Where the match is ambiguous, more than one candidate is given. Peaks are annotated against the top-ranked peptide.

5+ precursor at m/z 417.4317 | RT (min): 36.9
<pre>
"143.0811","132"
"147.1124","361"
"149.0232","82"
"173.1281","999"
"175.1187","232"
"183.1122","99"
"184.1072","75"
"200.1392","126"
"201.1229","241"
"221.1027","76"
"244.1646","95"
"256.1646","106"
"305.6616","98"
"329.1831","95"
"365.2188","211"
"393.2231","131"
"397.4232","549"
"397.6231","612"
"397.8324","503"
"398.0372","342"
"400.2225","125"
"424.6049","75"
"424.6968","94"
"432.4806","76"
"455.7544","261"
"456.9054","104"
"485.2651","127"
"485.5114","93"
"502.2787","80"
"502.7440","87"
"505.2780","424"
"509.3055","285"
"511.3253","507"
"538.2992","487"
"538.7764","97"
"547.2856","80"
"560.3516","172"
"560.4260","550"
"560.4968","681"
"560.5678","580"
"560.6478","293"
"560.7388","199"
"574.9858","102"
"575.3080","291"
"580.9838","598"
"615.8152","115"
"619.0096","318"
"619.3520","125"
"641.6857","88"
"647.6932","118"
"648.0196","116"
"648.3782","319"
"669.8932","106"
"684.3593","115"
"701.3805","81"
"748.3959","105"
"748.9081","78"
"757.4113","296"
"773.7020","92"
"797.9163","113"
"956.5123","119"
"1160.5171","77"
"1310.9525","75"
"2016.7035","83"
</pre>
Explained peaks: y1 (147.1124), y5 (511.3253), y5^2 (256.1646), y6 (648.3782), y7^2 (393.2231), y14^2 (757.4113), y14^3 (505.2780), y15^3 (538.2992), y16^3 (580.9838), y18^3 (647.6932), b2 (143.0811), y14-H2O^2 (748.3959), y14-NH3^2 (748.9081), int. SLQ (329.1831), int. PPAV (365.2188)
Proposed peptide: AASLQVPRPSPGHHHPPAVK
How sure: 90%
Elemental formula: C93H147N31O24 | Theoretical neutral mass: 2082.1235 Da | Mass error: -0.7 ppm | Intensity explained: 28% | Bonds covered: 8 of 19 | Organism: Homo sapiens

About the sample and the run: Taxon: Homo sapiens. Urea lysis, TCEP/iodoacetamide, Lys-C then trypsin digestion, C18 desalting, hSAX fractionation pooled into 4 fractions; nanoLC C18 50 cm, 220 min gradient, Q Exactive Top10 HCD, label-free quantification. Sample details: strain: NB4; material: cells; medium: RPMI-1640; method: label-free nanoLC-MS/MS, Q Exactive, Top10 HCD. enzyme=trypsin. The fragmentation method was HCD.